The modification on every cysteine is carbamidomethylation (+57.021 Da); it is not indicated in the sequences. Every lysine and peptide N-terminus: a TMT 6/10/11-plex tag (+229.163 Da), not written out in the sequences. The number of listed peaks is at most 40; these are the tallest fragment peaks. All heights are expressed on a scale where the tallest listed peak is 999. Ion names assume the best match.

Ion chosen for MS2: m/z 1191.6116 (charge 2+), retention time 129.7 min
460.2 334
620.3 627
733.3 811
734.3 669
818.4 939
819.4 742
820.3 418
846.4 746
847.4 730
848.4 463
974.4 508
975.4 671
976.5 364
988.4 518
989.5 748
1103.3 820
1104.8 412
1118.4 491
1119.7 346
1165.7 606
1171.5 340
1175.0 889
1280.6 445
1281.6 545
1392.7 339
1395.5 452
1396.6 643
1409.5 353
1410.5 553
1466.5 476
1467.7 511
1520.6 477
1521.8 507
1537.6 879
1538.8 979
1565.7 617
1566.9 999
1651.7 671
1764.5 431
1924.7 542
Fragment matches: 818.4 = y7; 733.3 = b4; 846.4 = b5; 1651.7 = b12; 620.3 = b3; 988.4 = y9; 974.4 = b6; 1280.6 = y11; 460.2 = b2
Shortlist:
1. TECLIQQYEAVSLLNSER (confidence 0.99)
Elemental formula: C99[13C]4H169N26[15N]O35S | Calculated mass: 2381.2100 Da | Explained intensity: 24% | Backbone bonds with an ion: 9 of 17 | Neutral mass: 2381.209 Da

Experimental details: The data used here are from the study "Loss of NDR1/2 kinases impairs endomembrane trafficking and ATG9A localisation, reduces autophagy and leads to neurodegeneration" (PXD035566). Material from Mus musculus was analysed. Enzyme: trypsin. Setup: Orbitrap Eclipse, CID. Fragment m/z values are accurate only to about 0.5.